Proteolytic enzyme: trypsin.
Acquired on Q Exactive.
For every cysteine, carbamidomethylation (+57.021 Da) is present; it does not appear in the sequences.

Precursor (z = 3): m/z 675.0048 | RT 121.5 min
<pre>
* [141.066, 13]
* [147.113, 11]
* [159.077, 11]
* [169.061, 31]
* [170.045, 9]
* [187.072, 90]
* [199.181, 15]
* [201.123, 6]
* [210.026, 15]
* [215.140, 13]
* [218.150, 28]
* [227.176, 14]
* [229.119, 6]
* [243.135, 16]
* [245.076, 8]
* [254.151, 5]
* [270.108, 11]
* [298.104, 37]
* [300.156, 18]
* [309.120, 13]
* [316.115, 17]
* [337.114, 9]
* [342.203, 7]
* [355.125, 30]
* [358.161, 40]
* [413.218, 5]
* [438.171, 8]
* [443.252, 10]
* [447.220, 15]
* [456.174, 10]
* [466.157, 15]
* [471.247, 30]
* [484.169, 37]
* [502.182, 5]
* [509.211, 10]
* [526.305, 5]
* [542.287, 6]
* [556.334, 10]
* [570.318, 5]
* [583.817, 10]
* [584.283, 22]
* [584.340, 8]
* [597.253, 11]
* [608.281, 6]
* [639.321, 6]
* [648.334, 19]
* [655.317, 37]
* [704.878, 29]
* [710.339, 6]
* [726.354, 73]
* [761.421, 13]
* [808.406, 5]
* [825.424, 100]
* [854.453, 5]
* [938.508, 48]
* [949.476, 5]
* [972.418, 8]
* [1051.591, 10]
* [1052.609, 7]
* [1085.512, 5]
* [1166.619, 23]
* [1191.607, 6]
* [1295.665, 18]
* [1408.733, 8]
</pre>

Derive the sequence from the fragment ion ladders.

The neutral mass is 2021.993 Da for the 3+ precursor at m/z 675.0048.

Beginning at water plus a proton (19.018), read the y ions from the C-terminus:
y1 147.113: +128.095 = K
y2 218.150: +71.037 = A
y4 447.220: +229.070 = a gap that could be D + N
y5 584.283: +137.063 = H
y6 655.317: +71.034 = A
y7 726.354: +71.037 = A
y8 825.424: +99.070 = V
y9 938.508: +113.084 = L/I
y10 1051.591: +113.083 = L/I
y11 1166.619: +115.028 = D
y12 1295.665: +129.046 = E
y13 1408.733: +113.068 = L/I
Remaining mass between the last y ion and MH+: 614.27 = a gap of unknown composition

Stepping through the b ions from the N-terminus, beginning from a proton (1.007):
b? 187.072: +186.065 = a gap that could be W, or A + D, or E + G
b? 316.115: +129.043 = E
b? 502.182: +186.067 = a gap that could be W, or A + D, or E + G
b? 972.418: +470.236 = a gap of unknown composition
b? 1085.512: +113.094 = L/I

Between the cleavages of b 502.182 and y 1408.733, by the precursor mass: 113.09 = L/I

Partial sequence: [gap 186.065]E[gap 186.067]LLEDLLVAAH[gap 229.070]AK. L is written for L/I.

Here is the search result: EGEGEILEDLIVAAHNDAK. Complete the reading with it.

186.065 = EG (calculated 186.064)
186.067 = GE (calculated 186.064)
229.070 = ND (calculated 229.070)
Calculated mass 2021.991 Da; observed 2021.993 Da.

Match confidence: very high
Peaks accounted for: y8 at 825.424, b2 at 187.072, y7 at 726.354, y9 at 938.508, int(LED) at 358.161, b5-18 at 484.169, y6 at 655.317, b3-18 at 298.104, b2-18 at 169.061, int(ILED) at 471.247, b4-18 at 355.125, y13(2+) at 704.878, y2 at 218.150, y11 at 1166.619, y5 at 584.283, y12(2+) at 648.334, int(GEI) at 300.156, y12 at 1295.665, b3 at 316.115, int(EI) at 243.135, y4 at 447.220, int(IL-28) at 199.181, int(IL) at 227.176, int(EI-28) at 215.140, y14(2+) at 761.421, y1 at 147.113, a2 at 159.077, b6-18 at 597.253, y11(2+) at 583.817, y10 at 1051.591, int(ED) at 245.076, int(AHND) at 438.171, y13 at 1408.733, b9 at 972.418, int(DLI) at 342.203, b7-18 at 710.339, y2-17 at 201.123, int(DL) at 229.119, y8(2+) at 413.218, y16(2+) at 854.453, y10(2+) at 526.305, b5 at 502.182, y8-17 at 808.406, b10 at 1085.512